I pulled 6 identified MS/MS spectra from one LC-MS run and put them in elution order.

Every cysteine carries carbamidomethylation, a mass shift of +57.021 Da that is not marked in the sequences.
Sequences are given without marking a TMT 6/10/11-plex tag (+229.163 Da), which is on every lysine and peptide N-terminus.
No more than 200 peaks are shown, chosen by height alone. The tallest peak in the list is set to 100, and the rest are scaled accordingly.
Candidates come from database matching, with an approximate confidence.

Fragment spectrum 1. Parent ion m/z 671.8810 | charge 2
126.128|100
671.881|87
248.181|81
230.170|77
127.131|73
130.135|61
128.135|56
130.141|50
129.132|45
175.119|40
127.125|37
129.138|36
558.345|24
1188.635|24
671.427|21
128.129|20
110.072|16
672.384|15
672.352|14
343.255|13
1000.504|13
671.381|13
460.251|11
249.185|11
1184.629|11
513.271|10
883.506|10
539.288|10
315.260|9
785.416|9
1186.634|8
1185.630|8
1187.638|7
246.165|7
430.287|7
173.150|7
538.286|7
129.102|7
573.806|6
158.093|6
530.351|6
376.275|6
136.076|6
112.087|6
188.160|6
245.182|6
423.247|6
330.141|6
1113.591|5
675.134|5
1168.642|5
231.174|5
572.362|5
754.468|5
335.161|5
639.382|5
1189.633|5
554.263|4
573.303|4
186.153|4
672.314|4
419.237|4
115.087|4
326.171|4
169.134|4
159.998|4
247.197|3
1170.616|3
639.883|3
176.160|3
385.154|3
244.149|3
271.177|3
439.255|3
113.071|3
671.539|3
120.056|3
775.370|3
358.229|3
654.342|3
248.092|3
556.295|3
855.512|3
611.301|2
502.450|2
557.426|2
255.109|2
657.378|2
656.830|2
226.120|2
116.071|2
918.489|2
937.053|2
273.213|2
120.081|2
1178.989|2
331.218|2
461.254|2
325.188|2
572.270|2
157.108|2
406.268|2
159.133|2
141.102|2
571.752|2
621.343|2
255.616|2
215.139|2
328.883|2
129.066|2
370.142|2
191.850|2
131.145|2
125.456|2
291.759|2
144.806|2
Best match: LSQPVELGDR (confident)
Modifications: only the fixed ones
Peaks accounted for:
- reporter, 126.128
- prec^2, 671.881
- tag ion, 230.170
- reporter, 127.131
- reporter, 130.135
- reporter, 128.135
- reporter, 130.141
- reporter, 129.132
- y1, 175.119
- reporter, 127.125
- reporter, 129.138
- b3, 558.345
- reporter, 128.129
- prec^2 13C, 672.384
- b1, 343.255
- y9, 1000.504
- y4, 460.251
- b6, 883.506
- a1, 315.260
- y7, 785.416
- b2, 430.287
- y1-NH3, 158.093
- a3, 530.351
- imm R-NH3, 112.087
- y3-NH3, 330.141
- b9, 1168.642
- tag ion 13C, 231.174
- b5, 754.468
- internal-PVE, 326.171
- internal-PVEL, 439.255
- a6, 855.512
- internal-PVELGD, 611.301
- y4 13C, 461.254
- internal-QPV, 325.188
- y5-NH3, 572.270
- y1-H2O, 157.108
- reporter, 131.145

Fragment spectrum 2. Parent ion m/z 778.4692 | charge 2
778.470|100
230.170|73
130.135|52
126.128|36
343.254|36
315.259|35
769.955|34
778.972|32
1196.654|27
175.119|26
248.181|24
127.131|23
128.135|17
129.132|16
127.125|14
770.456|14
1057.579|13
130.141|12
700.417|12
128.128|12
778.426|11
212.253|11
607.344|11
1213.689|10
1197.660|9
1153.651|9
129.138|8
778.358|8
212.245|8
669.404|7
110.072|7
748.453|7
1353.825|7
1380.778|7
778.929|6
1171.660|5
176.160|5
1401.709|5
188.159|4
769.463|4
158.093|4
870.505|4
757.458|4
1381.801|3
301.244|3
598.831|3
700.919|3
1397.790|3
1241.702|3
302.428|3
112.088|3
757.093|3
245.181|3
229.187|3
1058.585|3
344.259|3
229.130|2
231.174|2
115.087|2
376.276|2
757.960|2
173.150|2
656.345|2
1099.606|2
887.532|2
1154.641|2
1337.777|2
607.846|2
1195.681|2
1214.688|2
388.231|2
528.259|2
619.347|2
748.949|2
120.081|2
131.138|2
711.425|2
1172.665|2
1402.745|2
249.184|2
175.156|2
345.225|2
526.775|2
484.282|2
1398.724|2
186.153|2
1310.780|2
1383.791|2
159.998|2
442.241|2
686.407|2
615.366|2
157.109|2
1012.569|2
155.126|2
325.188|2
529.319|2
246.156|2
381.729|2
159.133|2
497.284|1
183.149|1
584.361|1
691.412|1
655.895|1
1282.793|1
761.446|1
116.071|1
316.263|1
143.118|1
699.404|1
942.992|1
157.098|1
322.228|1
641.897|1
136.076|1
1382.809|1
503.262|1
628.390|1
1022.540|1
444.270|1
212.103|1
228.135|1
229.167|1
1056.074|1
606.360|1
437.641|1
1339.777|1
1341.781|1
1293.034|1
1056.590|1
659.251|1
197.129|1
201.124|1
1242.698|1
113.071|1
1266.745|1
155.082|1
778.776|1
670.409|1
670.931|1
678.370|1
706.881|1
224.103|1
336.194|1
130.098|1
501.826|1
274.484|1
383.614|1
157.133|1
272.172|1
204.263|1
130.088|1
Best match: IPSGFRPINVAR (confident)
Modifications: only the fixed ones
Peaks accounted for:
- prec^2, 778.470
- tag ion, 230.170
- reporter, 130.135
- reporter, 126.128
- b1, 343.254
- a1, 315.259
- prec-NH3^2, 769.955
- prec^2 13C, 778.972
- y11-NH3, 1196.654
- y1, 175.119
- reporter, 127.131
- reporter, 128.135
- reporter, 129.132
- reporter, 127.125
- prec-NH3^2 13C, 770.456
- reporter, 130.141
- reporter, 128.128
- y11^2, 607.344
- y11, 1213.689
- y11-NH3 13C, 1197.660
- reporter, 129.138
- y6, 669.404
- prec-H2O^2, 769.463
- y1-NH3, 158.093
- b6-NH3, 870.505
- y11-NH3^2, 598.831
- imm R-NH3, 112.088
- b1 13C, 344.259
- y2-NH3, 229.130
- tag ion 13C, 231.174
- y10-NH3, 1099.606
- b6, 887.532
- y11^2 13C, 607.846
- y11-H2O, 1195.681
- y11 13C, 1214.688
- imm F, 120.081
- reporter, 131.138
- y3, 345.225
- b7-NH3^2, 484.282
- b10, 1310.780
- y4-NH3, 442.241
- y1-H2O, 157.109
- y9-NH3, 1012.569
- internal-PIN, 325.188
- y2, 246.156
- b4, 584.361
- b11^2, 691.412
- b10^2, 655.895
- a10, 1282.793
- a1 13C, 316.263
- b6^2, 444.270
- internal-IN, 228.135
- b9^2, 606.360
- y6 13C, 670.409

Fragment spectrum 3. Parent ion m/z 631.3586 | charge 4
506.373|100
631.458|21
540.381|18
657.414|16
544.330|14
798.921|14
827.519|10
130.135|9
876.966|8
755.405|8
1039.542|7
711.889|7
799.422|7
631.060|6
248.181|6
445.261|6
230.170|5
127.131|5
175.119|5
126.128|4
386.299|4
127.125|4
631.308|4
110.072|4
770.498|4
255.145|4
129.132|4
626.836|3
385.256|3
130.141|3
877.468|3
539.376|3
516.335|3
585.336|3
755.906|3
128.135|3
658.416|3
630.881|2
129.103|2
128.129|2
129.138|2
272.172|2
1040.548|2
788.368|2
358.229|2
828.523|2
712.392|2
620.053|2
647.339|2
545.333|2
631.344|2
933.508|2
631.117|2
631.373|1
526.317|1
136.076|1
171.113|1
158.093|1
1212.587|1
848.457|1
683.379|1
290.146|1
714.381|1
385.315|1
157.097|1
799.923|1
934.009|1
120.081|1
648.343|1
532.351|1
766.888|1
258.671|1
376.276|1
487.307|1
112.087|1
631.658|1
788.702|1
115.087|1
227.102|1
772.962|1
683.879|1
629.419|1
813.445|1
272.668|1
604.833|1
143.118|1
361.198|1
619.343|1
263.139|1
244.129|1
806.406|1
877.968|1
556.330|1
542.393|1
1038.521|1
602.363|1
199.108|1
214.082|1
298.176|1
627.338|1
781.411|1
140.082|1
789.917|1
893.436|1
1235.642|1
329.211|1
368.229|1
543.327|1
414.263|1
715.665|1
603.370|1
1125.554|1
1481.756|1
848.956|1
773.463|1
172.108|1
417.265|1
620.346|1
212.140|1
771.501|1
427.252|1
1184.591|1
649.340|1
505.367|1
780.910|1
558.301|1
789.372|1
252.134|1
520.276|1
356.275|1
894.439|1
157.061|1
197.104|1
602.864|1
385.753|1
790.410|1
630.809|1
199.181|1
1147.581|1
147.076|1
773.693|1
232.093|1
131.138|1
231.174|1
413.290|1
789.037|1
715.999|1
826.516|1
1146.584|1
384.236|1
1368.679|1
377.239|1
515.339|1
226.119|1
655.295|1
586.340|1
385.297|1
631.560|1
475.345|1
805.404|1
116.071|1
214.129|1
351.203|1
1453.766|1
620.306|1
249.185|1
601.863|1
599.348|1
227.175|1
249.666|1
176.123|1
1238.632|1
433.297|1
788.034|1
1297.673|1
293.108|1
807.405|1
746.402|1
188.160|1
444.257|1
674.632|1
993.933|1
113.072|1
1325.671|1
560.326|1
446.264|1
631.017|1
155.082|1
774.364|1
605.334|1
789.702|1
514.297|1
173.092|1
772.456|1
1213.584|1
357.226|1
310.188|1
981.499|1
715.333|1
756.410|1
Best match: QSVILGVSSGLGRPEVEAELPR (confident)
Modifications: only the fixed ones
Peaks accounted for:
- b4, 657.414
- b3, 544.330
- y15^2, 798.921
- b6, 827.519
- reporter, 130.135
- y17^2, 876.966
- y14^2, 755.405
- y9, 1039.542
- y13^2, 711.889
- y15^2 13C, 799.422
- b2, 445.261
- tag ion, 230.170
- reporter, 127.131
- y1, 175.119
- reporter, 126.128
- reporter, 127.125
- b5, 770.498
- y2-NH3, 255.145
- reporter, 129.132
- y11^2, 626.836
- y3, 385.256
- reporter, 130.141
- y17^2 13C, 877.468
- a3, 516.335
- y5, 585.336
- y14^2 13C, 755.906
- reporter, 128.135
- b4 13C, 658.416
- internal-GV-CO, 129.103
- reporter, 128.129
- reporter, 129.138
- y2, 272.172
- y9 13C, 1040.548
- b1, 358.229
- b6 13C, 828.523
- y13^2 13C, 712.392
- b3 13C, 545.333
- y18^2, 933.508
- b3-H2O, 526.317
- internal-LG, 171.113
- y1-NH3, 158.093
- y16^2, 848.457
- y12^2, 683.379
- y6, 714.381
- internal-GV, 157.097
- y15^2 13C2, 799.923
- y18^2 13C, 934.009
- imm R-NH3, 112.087
- internal-PE, 227.102
- y12^2 13C, 683.879
- a4, 629.419
- y7, 813.445
- internal-LG-CO, 143.118
- internal-GVS, 244.129
- y17^2 13C2, 877.968
- internal-PE-CO, 199.108
- internal-SSG-H2O, 214.082
- y11^2 13C, 627.338
- y15-H2O^2, 789.917
- y11-NH3, 1235.642
- y3-NH3, 368.229
- y16^2 13C, 848.956
- a2, 417.265
- b5 13C, 771.501
- b2-H2O, 427.252
- y9^2, 520.276
- internal-IL-CO, 199.181
- internal-SSG, 232.093
- reporter, 131.138
- tag ion 13C, 231.174
- internal-GLGR, 384.236
- internal-GVS-H2O, 226.119
- internal-PEVEAE, 655.295
- y5 13C, 586.340
- internal-GR, 214.129
- internal-IL, 227.175
- y1 13C, 176.123
- y14-H2O^2, 746.402
- b2 13C, 446.264
- y4, 514.297
- y14^2 13C2, 756.410

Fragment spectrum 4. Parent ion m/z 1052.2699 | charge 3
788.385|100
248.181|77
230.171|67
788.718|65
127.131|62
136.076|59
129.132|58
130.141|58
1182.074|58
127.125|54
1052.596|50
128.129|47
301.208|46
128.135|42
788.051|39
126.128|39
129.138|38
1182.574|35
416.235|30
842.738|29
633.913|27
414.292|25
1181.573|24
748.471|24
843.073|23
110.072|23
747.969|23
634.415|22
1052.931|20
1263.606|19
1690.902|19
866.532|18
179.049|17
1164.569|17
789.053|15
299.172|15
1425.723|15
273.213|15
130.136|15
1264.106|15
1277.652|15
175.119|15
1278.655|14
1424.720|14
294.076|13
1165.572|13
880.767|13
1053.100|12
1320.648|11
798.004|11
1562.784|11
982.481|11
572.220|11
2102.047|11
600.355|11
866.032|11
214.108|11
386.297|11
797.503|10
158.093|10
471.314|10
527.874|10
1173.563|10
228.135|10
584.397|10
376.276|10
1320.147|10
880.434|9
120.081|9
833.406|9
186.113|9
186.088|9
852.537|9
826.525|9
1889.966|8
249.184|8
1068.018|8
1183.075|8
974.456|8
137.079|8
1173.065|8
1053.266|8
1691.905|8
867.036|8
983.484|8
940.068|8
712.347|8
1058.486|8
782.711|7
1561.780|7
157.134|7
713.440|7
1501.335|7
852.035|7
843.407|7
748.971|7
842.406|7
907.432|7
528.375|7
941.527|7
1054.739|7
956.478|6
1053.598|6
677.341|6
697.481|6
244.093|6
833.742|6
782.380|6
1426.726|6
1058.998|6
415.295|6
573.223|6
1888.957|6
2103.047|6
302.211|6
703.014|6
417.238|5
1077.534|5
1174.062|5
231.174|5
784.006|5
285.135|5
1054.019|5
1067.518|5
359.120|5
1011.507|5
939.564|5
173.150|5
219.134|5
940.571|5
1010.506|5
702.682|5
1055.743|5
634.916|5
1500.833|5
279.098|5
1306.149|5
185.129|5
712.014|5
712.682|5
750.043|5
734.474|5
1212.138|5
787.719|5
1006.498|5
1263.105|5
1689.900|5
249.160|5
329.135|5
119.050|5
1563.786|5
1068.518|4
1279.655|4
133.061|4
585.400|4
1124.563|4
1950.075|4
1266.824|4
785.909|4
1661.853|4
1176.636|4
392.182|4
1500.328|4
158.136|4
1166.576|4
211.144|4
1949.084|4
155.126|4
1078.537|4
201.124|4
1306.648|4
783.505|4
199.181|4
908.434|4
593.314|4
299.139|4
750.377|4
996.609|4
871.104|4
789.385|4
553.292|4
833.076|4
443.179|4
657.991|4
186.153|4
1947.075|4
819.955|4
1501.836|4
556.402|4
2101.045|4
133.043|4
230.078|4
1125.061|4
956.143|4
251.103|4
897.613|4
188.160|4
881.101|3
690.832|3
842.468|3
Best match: AIGLIKPDVEVHFISAVTENMISGR (confident)
Modifications: only the fixed ones
Peaks accounted for:
- tag ion, 230.171
- reporter, 127.131
- reporter, 129.132
- reporter, 130.141
- reporter, 127.125
- reporter, 128.129
- b1, 301.208
- reporter, 128.135
- reporter, 126.128
- reporter, 129.138
- b8^2, 633.913
- b2, 414.292
- b10^2 13C, 748.471
- imm H, 110.072
- b10^2, 747.969
- b8^2 13C, 634.415
- b12^2 13C, 866.532
- y11, 1164.569
- y13 13C, 1425.723
- a1, 273.213
- reporter, 130.136
- y12, 1277.652
- y1, 175.119
- y12 13C, 1278.655
- y13, 1424.720
- y11 13C, 1165.572
- b11^2 13C, 798.004
- y14 13C, 1562.784
- b12^2, 866.032
- a2, 386.297
- b11^2, 797.503
- y1-NH3, 158.093
- b3, 471.314
- b6^2, 527.874
- b4, 584.397
- imm F, 120.081
- y17 13C, 1889.966
- b12^2 13C2, 867.036
- b13^2 13C, 940.068
- y14, 1561.780
- b10^2 13C2, 748.971
- y8, 907.432
- b6^2 13C, 528.375
- b6, 1054.739
- y6, 677.341
- b5, 697.481
- y13 13C2, 1426.726
- b2 13C, 415.295
- y17, 1888.957
- b1 13C, 302.211
- y10, 1077.534
- tag ion 13C, 231.174
- b13^2, 939.564
- b13^2 13C2, 940.571
- b6 13C, 1055.743
- b8^2 13C2, 634.916
- y9, 1006.498
- y14 13C2, 1563.786
- y12 13C2, 1279.655
- b4 13C, 585.400
- b8, 1266.824
- y11 13C2, 1166.576
- y10 13C, 1078.537
- y8 13C, 908.434
- a4, 556.402
- y19, 2101.045

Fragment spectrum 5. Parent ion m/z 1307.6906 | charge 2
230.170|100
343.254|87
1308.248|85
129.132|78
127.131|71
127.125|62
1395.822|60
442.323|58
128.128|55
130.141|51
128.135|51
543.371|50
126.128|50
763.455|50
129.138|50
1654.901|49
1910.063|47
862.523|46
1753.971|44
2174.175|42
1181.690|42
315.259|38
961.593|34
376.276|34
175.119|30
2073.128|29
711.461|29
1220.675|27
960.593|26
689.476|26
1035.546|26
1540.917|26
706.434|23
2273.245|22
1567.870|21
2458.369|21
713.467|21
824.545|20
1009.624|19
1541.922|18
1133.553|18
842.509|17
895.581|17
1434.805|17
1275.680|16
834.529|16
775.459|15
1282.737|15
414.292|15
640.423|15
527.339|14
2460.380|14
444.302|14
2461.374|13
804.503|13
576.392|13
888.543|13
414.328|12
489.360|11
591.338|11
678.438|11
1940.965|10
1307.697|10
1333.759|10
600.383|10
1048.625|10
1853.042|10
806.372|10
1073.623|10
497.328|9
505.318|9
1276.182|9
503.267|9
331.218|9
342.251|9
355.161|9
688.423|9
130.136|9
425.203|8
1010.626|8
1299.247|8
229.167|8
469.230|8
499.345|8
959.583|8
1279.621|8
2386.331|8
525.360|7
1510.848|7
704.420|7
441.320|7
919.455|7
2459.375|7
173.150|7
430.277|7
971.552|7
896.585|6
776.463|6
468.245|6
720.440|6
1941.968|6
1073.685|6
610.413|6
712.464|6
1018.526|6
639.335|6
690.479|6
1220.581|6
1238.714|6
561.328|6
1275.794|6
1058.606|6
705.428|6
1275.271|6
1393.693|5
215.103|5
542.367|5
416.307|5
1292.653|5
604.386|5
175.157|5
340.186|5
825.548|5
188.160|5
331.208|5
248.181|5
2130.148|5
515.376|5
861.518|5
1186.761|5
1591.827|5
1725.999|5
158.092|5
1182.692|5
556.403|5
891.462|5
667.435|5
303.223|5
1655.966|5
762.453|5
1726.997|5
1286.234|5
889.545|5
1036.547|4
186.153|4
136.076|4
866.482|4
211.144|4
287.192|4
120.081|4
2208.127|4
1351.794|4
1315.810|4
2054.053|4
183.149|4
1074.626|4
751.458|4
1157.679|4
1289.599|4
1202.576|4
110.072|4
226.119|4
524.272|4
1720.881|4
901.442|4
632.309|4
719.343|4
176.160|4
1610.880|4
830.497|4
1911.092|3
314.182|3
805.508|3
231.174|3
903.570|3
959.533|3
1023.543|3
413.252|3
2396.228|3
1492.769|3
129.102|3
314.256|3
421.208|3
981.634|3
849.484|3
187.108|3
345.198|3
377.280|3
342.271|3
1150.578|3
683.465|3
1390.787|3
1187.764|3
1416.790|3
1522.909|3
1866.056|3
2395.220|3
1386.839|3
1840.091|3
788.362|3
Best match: LAM(ox)IGYEVVTAADGEEALITFR (fairly confident)
Modifications: oxidation on M3
Peaks accounted for:
- tag ion, 230.170
- b1, 343.254
- reporter, 129.132
- reporter, 127.131
- reporter, 127.125
- reporter, 128.128
- reporter, 130.141
- reporter, 128.135
- reporter, 126.128
- reporter, 129.138
- a1, 315.259
- y1, 175.119
- y9, 1035.546
- y10-NH3, 1133.553
- prec-CH4SO^2, 1275.680
- b2, 414.292
- y18, 1940.965
- b3-CH4SO, 497.328
- prec-CH4SO^2 13C, 1276.182
- reporter, 130.136
- y6, 720.440
- y18 13C, 1941.968
- b4-CH4SO, 610.413
- y9-NH3, 1018.526
- b3, 561.328
- b8-CH4SO, 1058.606
- y13, 1393.693
- y12, 1292.653
- y15, 1591.827
- y1-NH3, 158.092
- b5-CH4SO, 667.435
- y9 13C, 1036.547
- imm Y, 136.076
- imm F, 120.081
- y21-CH4SO, 2208.127
- y19, 2054.053
- b9-CH4SO, 1157.679
- y16, 1720.881
- b6-CH4SO, 830.497
- tag ion 13C, 231.174
- b7, 1023.543
- y14, 1492.769
- y7, 849.484
- y10, 1150.578
Probably mixed in: LVTYGVVSGDITPIEEIGIVGVR/2 at m/z 1308.25, with y3 331.208, y4 430.277, b2 442.323, b3 543.371, y6 600.383, b4 706.434, y7 713.467, b5 763.455, y8 842.509, b6 862.523, b7 961.593, y9 971.552, b8 1048.625, y11 1181.690, b10 1220.675, y12 1282.737, b11 1333.759, y13 1395.822, b12 1434.805, y14 1510.848, y15 1567.870, y16 1654.901, y17 1753.971, y18 1853.042, y19 1910.063, b18 2073.128, y21 2174.175, y22 2273.245

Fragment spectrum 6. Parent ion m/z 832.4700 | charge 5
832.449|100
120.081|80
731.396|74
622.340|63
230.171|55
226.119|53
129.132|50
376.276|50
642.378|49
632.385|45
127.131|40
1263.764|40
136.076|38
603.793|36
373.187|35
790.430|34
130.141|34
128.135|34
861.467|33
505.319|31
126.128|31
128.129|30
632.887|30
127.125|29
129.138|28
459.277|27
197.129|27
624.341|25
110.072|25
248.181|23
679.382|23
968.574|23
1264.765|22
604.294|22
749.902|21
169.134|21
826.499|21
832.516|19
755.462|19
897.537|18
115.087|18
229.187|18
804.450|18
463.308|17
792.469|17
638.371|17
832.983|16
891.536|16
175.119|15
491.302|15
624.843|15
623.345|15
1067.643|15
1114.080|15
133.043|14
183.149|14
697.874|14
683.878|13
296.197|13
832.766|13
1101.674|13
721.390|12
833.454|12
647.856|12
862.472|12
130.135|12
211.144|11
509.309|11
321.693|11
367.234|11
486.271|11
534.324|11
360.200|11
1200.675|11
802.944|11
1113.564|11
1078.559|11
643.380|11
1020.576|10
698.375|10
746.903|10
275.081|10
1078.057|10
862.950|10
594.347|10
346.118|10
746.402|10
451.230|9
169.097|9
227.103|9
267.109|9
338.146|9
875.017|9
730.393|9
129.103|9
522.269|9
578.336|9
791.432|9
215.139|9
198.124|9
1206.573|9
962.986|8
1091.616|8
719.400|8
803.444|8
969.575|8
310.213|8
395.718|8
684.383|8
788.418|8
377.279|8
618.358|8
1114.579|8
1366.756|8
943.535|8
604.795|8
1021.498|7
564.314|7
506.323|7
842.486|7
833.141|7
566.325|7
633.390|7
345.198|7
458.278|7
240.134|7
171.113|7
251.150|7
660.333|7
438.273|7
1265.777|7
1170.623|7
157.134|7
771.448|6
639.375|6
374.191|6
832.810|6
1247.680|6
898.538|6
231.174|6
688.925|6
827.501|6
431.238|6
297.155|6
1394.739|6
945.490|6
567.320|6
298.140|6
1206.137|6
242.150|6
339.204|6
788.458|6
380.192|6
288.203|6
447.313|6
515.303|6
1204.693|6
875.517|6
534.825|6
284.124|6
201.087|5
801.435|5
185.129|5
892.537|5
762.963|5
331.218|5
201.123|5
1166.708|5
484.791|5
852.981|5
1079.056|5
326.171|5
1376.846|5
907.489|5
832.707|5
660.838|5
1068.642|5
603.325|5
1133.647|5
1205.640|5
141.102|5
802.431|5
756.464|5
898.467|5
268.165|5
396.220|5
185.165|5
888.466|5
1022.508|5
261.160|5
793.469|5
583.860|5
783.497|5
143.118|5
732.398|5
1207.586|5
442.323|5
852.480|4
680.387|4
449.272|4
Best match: TQYPAACNAIETLLIHEAIAPQFLPVVAAALHEK (fairly confident)
Modifications: only the fixed ones
Peaks accounted for:
- imm F, 120.081
- b3, 622.340
- tag ion, 230.171
- reporter, 129.132
- y1, 376.276
- y3, 642.378
- y10^2, 632.385
- reporter, 127.131
- y10, 1263.764
- imm Y, 136.076
- internal-PQF, 373.187
- b5, 790.430
- reporter, 130.141
- reporter, 128.135
- b6, 861.467
- y2, 505.319
- reporter, 126.128
- reporter, 128.129
- y10^2 13C, 632.887
- reporter, 127.125
- reporter, 129.138
- b2, 459.277
- imm H, 110.072
- y7, 968.574
- y10 13C, 1264.765
- y5, 826.499
- y4, 755.462
- y6, 897.537
- b3 13C, 623.345
- y8, 1067.643
- imm C(cam), 133.043
- internal-PVV, 296.197
- b6 13C, 862.472
- reporter, 130.135
- internal-PVVAAA, 509.309
- y3^2, 321.693
- internal-PVVA, 367.234
- internal-PQFL, 486.271
- y8^2, 534.324
- b17^2 13C, 1078.559
- y3 13C, 643.380
- b17^2, 1078.057
- a3, 594.347
- internal-ACN, 346.118
- internal-IHEA, 451.230
- internal-HEA, 338.146
- y14^2, 875.017
- b5 13C, 791.432
- b9, 1206.573
- b4, 719.400
- y7 13C, 969.575
- internal-LPV, 310.213
- y1 13C, 377.279
- b7, 1021.498
- y2 13C, 506.323
- y10^2 13C2, 633.390
- internal-PAA, 240.134
- internal-PVVAA, 438.273
- y10 13C2, 1265.777
- internal-PQF 13C, 374.191
- y6 13C, 898.538
- tag ion 13C, 231.174
- y11^2, 688.925
- y5 13C, 827.501
- internal-APQ, 297.155
- b20^2 13C, 1206.137
- internal-VAA, 242.150
- internal-IHE, 380.192
- y14^2 13C, 875.517
- y8^2 13C, 534.825
- b1, 331.218
- y9, 1166.708
- y7^2, 484.791
- b17^2 13C2, 1079.056
- y11, 1376.846
- y8 13C, 1068.642
- b20^2, 1205.640
- y4 13C, 756.464
- b7 13C, 1022.508
- y9^2, 583.860
- b9 13C, 1207.586
- y6^2, 449.272

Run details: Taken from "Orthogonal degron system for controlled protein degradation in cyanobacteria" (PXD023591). The sample analysed here came from Synechococcus elongatus PCC 7942 = FACHB-805. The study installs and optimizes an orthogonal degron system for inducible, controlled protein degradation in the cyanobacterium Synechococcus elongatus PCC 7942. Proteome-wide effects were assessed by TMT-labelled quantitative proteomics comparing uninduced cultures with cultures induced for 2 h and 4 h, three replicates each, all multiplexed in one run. Acetone precipitation, TFE-assisted reduction/alkylation, trypsin/LysC digestion, C18 StageTip cleanup, TMT labelling and pooling; nanoLC C18 125-min gradient on Q Exactive HF-X, top-15 HCD DDA. Recorded for this sample: strain: PCC 7942; method: TMT labelling, nanoLC-MS/MS Q Exactive HF-X, HCD DDA; mixed conditions: uninduced, 2 h induced, 4 h induced degron system (3 replicates each). Enzyme: trypsin.